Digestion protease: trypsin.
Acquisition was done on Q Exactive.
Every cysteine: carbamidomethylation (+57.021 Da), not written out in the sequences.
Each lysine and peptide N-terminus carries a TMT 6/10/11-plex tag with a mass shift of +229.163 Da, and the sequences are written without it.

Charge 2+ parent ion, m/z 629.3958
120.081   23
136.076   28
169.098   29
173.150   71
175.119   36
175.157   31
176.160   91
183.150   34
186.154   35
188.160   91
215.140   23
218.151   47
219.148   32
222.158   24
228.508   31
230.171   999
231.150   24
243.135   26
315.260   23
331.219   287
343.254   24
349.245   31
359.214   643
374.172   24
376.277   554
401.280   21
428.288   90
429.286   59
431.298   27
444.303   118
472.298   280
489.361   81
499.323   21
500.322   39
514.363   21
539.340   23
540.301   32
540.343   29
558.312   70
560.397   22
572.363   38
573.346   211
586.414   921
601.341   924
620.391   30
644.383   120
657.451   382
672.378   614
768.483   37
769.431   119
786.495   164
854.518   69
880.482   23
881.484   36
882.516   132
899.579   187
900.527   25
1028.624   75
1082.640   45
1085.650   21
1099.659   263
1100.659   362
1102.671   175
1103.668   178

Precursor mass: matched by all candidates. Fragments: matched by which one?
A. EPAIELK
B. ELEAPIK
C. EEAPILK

B, i.e. ELEAPIK. Count of matched b and y ions: 6 for A, 12 for B and 6 for C.

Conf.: 99%
Peaks accounted for: internal AP 169.098, internal LE-CO 215.140, whole tag 230.171, internal LE 243.135, a1 331.219, b1 359.214, y1 376.277, a2 444.303, b2 472.298, y2 489.361, a3 573.346, y3 586.414, b3 601.341, prec-H2O^2 620.391, a4 644.383, y4 657.451, b4 672.378, y5-H2O 768.483, b5 769.431, y5 786.495, a6 854.518, b6 882.516, y6 899.579